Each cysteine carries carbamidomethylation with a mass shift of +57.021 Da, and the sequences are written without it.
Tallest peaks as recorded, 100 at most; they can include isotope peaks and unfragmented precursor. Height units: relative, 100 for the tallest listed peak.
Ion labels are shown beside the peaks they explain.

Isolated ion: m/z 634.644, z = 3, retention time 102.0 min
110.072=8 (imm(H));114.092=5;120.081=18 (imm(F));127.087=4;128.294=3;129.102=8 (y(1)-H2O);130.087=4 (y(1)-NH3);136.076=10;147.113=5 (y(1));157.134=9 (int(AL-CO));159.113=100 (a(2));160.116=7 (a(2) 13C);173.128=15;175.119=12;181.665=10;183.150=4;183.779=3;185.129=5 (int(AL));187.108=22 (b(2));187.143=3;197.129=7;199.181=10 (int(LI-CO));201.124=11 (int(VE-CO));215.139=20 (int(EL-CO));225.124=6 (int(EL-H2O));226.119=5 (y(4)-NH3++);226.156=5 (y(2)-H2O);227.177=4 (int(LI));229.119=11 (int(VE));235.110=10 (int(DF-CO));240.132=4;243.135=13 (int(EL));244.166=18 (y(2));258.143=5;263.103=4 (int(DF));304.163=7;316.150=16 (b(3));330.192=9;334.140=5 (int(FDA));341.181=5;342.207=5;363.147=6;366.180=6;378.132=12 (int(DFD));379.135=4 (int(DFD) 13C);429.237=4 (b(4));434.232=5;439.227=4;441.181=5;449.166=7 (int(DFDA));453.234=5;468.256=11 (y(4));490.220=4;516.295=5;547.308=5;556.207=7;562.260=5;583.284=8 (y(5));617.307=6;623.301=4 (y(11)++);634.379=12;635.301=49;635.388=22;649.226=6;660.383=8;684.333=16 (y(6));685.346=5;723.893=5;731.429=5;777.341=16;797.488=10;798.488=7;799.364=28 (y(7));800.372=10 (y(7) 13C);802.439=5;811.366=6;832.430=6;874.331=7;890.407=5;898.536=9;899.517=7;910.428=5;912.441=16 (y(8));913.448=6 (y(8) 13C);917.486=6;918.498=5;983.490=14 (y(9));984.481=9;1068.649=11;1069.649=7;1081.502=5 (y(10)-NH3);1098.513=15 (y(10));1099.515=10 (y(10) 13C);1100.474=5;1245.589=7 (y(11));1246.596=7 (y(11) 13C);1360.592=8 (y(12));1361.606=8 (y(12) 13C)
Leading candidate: SVELIDFDALDTDSHPK - 99%
Elemental formula: C83H128N20O31; Intensity explained: 56%; Cleavages seen: 14 of 16; From protein: Decaprenylphosphoryl-2-keto-beta-D-erythro-pentose reductase (dprE2, P9WGS9); Position in protein: 62-78; Precursor neutral mass: 1900.910 Da

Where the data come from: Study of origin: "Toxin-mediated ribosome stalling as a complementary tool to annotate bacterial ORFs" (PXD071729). In terms of species, the sample is from Mycobacterium tuberculosis H37Rv. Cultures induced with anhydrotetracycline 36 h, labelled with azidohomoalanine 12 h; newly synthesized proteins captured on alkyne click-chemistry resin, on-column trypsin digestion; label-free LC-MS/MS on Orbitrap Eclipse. The enzyme used for digestion was trypsin. The peptides were measured on Orbitrap Eclipse.